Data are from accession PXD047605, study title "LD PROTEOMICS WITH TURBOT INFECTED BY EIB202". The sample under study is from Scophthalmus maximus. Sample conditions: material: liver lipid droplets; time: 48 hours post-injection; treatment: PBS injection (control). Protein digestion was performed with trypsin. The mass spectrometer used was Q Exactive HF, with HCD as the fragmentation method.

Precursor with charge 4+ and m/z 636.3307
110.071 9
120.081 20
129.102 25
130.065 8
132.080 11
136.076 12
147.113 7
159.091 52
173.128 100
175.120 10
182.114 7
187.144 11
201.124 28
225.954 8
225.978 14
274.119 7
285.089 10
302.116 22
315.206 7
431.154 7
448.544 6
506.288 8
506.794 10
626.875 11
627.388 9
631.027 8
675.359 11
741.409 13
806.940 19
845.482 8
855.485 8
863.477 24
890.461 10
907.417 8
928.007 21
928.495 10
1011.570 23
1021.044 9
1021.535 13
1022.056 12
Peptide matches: {"TVWDWELMNDIKPIW[Oxidation]QRPAK": 0.60, "TVWDWELM[Oxidation]NDIKPIWQRPAK": 0.25, "TVWDWELMNDIKP[Oxidation]IWQRPAK": 0.15}
Same sequence; the site is what is uncertain.
Interpreted peaks for the leading candidate:
y1 147.113
y3 315.206
y8 1011.570
y8^2 506.288
y10^2 626.875
y12^2 741.409
y13^2 806.940
y14^2 863.477
y15^2 928.007
y16^2 1021.044
b2 201.124
y1-18 129.102
a2 173.128
int(WD-28) 274.119
int(WD) 302.116
int(DWE) 431.154
immonium W 159.091